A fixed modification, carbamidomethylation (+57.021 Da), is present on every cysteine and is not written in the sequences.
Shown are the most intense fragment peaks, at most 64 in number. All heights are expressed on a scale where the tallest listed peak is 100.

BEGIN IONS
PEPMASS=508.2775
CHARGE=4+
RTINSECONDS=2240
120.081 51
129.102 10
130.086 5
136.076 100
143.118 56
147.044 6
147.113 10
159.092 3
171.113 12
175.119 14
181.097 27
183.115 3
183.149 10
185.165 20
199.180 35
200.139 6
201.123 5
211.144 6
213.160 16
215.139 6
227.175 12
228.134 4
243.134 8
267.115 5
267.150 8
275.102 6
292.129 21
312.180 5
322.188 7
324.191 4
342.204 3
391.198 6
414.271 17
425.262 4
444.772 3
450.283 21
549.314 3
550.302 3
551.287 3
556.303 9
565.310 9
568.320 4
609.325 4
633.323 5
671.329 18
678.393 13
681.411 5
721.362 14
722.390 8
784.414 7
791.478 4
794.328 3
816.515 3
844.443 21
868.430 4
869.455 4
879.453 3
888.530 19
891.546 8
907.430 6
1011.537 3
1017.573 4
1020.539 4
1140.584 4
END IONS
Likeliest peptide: ILLGENLHENIIDMIHR
Probability correct: 99%
Precursor mass error: +1.5 ppm
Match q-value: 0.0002
Precursor neutral mass: 2029.081 Da
Stretches of unproven order: L3-H8, N10-I11
What each peak is:
y1: 175.119
a2: 199.180
b2: 227.175
y2: 312.180
y3: 425.262
y4: 556.303
y5: 671.329
y6: 784.414
y8: 1011.537
y9: 1140.584

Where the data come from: Enzyme: trypsin. Acquisition details: instrument Q Exactive HF, fragmentation HCD.